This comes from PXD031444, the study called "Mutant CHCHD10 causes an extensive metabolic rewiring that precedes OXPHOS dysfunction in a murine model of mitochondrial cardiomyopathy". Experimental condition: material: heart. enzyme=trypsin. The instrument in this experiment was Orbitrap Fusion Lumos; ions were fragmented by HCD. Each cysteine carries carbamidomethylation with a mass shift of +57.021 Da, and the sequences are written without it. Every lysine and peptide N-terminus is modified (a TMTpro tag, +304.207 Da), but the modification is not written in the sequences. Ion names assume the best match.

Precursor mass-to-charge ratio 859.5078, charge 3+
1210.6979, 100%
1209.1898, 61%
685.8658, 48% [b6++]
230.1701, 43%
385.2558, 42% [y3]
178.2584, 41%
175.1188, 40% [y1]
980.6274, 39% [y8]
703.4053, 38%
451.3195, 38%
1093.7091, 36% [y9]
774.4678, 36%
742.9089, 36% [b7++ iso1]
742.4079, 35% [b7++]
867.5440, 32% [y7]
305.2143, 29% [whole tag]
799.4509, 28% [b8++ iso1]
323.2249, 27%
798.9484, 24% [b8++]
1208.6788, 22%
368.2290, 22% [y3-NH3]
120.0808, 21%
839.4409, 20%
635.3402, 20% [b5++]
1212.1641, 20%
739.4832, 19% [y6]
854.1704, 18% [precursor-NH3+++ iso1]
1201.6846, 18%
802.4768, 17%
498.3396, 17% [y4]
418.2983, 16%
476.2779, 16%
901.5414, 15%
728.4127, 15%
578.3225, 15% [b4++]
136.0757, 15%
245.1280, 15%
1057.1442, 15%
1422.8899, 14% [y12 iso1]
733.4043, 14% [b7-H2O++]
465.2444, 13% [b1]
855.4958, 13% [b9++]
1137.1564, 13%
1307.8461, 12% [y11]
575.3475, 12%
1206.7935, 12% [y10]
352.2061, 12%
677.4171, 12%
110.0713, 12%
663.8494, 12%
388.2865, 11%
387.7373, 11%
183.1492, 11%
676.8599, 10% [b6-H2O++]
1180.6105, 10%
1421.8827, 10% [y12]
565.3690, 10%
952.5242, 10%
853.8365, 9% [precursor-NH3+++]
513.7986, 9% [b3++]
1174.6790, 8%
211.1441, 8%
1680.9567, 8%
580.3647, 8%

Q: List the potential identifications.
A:
1. CKEENTIILQQLLPLR (prob. 0.99)

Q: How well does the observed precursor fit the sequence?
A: The mass error is 0.0 ppm, as the calculated m/z is 859.5078.